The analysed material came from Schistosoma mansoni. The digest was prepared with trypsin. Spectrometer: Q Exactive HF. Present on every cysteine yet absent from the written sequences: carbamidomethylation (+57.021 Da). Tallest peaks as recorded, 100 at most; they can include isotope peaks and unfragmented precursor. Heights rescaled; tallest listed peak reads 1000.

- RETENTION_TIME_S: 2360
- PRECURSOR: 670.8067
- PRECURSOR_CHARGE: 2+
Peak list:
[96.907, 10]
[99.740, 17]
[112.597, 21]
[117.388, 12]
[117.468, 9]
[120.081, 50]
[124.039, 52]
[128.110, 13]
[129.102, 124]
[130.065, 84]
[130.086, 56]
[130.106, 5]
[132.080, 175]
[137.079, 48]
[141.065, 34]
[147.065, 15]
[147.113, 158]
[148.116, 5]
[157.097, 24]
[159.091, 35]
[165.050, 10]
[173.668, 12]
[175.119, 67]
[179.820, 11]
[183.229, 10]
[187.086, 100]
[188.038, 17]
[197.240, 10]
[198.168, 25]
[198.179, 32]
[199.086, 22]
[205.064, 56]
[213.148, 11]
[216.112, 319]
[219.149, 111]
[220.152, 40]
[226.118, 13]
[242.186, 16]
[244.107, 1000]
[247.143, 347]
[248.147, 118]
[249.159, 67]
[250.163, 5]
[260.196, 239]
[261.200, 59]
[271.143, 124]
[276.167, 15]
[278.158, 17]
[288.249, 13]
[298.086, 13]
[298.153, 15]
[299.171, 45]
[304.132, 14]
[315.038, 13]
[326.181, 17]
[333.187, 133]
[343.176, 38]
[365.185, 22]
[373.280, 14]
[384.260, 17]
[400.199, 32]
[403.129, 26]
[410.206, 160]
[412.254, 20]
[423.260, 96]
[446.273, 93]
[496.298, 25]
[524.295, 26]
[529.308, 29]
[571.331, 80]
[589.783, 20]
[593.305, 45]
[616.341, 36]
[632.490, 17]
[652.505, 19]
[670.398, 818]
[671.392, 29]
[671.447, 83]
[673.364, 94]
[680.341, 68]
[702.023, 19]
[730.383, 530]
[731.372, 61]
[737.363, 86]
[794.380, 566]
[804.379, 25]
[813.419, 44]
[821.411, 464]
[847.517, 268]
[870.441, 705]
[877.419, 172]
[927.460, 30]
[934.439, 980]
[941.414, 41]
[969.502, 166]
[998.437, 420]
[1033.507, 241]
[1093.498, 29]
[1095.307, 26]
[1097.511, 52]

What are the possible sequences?
#1 GWVGM(ox)GGSM(ox)LGTR (high, 99%)

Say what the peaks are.
W immonium 159.091 | y_1 175.119 | a_2 216.112 | b_2 244.107 | y_2 276.167 | VGM(ox) internal 304.132 | y_3 333.187 | b_3 343.176 | b_4 400.199 | y_4 446.273 | y_5-CH4SO 529.308 | y_5 593.305 | y_6-CH4SO 616.341 | y_7-CH4SO 673.364 | y_6 680.341 | y_8-CH4SO 730.383 | y_7 737.363 | y_8 794.380 | y_9-CH4SO 877.419 | y_10-CH4SO 934.439 | y_9 941.414 | y_10 998.437 | y_11-CH4SO 1033.507 | y_11 1097.511

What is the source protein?
ATP-dependent 6-phosphofructokinase (PFK, Q27778), residues 466 to 478 (other genes whose proteins hold it: 2).

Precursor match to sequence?
The theoretical m/z is 670.8079, which gives an error of -1.8 ppm.